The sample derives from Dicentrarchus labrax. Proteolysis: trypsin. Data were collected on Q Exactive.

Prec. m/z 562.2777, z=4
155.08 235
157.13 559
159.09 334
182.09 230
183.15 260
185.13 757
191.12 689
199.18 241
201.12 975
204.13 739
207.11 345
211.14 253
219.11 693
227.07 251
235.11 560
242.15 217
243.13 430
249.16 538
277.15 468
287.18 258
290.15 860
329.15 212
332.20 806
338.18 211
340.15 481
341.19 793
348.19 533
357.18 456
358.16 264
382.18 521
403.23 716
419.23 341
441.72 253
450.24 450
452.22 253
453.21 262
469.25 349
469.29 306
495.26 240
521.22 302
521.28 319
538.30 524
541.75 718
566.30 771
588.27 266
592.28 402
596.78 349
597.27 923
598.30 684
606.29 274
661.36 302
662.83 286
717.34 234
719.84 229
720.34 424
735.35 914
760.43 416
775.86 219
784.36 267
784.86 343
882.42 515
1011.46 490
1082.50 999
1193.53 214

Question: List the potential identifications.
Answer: LAFAYLEDLQAEFHEQHGK
Est. probability: 0.99
Alternatives: nothing close

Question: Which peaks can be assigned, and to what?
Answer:
a2: 157.13
b2: 185.13
internal-AF-CO: 191.12
y2: 204.13
internal-AY-CO: 207.11
internal-AF: 219.11
internal-AY: 235.11
internal-LQ: 242.15
internal-LE: 243.13
internal-YL-CO: 249.16
internal-YL: 277.15
internal-AFA: 290.15
internal-QAE: 329.15
b3: 332.20
internal-LED-H2O: 340.15
y3: 341.19
internal-AYL: 348.19
internal-DLQ: 357.18
internal-LED: 358.16
internal-FAY: 382.18
b4: 403.23
y7^2+: 441.72
y4-NH3: 452.22
internal-AFAY: 453.21
y4: 469.25
internal-FAYL: 495.26
internal-YLED: 521.22
a5: 538.30
y9^2+: 541.75
b5: 566.30
y10-H2O^2+: 596.78
y10-NH3^2+: 597.27
y5: 598.30
b6-H2O: 661.36
y6-H2O: 717.34
y12^2+: 719.84
y6: 735.35
y13^2+: 784.36
y13^2+ isotope: 784.86
y7: 882.42
y8: 1011.46
y9: 1082.50
y10-NH3: 1193.53

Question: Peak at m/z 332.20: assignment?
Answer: m/z 332.20 corresponds to b3, i.e. the first 3 residues (LAF), charge 1+.

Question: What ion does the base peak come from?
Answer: m/z 1082.50 represents y9, namely the last 9 residues (AEFHEQHGK), charge 1+.

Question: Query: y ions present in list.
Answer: y2, y3, y4, y5, y6, y7, y8, y9, y12 and y13.